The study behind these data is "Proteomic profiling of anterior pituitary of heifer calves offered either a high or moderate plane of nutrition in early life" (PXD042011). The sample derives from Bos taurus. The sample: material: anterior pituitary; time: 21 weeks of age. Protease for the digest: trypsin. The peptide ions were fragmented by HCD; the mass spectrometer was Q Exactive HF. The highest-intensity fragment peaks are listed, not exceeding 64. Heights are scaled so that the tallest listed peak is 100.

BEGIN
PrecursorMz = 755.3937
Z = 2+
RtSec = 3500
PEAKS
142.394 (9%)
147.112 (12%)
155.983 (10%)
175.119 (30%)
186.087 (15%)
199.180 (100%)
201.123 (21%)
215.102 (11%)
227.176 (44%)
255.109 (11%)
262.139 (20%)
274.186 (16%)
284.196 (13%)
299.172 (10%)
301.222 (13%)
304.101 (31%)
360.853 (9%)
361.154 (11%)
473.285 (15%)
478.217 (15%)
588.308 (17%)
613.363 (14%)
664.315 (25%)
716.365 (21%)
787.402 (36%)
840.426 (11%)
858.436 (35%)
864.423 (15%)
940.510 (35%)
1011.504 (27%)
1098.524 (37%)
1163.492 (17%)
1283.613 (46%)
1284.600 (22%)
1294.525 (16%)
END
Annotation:
mz,ion
147.112,y1 +K
262.139,y2 +D
478.217,y4 +SE
664.315,y6 +SV
864.423,y8 +SI
1011.504,y9 +F
1098.524,y10 +S
1283.613,y12 +GQ
227.176,b2 +LI
284.196,b3 +G
716.365,b7-NH3
199.180,a2
186.087,GQ internal
201.123,SI internal
299.172,IGQ internal
Sequence: LIGQSFSISVSEDK
Confidence: almost certain
Modifications: none
Formula: C66H108N16O24
Error: +0.4 ppm
Matched intensity: 53%
Backbone bonds with an ion: 9 of 13
Protein: Fraser extracellular matrix complex subunit 1 (FRAS1, F1N740)
Residues: 2182-2195
Taxon: Bos taurus
Neutral mass: 1508.773 Da
Residues the ladder does not order: S7-I8, S9-V10, S11-E12
Likely interfering peptide: ADRDESSPYAAMLAAQDVAQR, 3+, precursor 755.69. Ions: y1 175.119, y4 473.285, y5 588.308, y7 787.402, y8 858.436, b11 1163.492